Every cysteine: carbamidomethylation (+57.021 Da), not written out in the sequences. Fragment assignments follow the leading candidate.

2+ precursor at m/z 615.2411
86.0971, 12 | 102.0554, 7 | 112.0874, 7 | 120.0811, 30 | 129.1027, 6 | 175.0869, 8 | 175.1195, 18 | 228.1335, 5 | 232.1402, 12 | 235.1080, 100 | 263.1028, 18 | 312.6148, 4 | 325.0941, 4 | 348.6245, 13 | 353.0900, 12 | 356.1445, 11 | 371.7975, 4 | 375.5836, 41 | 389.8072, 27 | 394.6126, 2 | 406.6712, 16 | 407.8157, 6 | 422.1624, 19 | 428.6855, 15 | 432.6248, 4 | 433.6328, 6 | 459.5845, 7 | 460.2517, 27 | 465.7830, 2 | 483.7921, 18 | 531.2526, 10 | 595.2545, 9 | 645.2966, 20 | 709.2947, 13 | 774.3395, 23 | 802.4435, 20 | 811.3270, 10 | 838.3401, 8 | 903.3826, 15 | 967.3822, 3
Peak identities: 175.1195 (y1 +R) | 595.2545 (y5) | 709.2947 (y6 +N) | 838.3401 (y7 +E) | 967.3822 (y8 +E) | 263.1028 (b2 +DF) | 531.2526 (y5-64) | 645.2966 (y6-64) | 774.3395 (y7-64) | 903.3826 (y8-64) | 235.1080 (a2) | 102.0554 (imm E) | 112.0874 (imm R-17) | 120.0811 (imm F)
Candidate peptides:
1) DFEENGSM[Oxidation]ER - secure
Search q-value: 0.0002; Precursor neutral mass: 1228.468 Da; Residues the ladder does not order: D1-F2, G6-E9

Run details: The sample material stems from Arabidopsis thaliana. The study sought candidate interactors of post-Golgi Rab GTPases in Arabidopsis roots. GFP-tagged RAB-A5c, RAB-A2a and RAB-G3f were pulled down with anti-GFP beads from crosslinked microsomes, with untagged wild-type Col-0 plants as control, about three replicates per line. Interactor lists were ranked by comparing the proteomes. Sample details: strain: Col-0; material: roots; treatment: naphthyl acetic acid; dose: 5 µM; time: 3 days after treatment (17 days growth); medium: 0.3x Murashige and Skoog, 1% sucrose, liquid; extract: anti-GFP co-immunoprecipitation of crosslinked microsomes. Cleavage enzyme: trypsin. These spectra were measured on Q Exactive.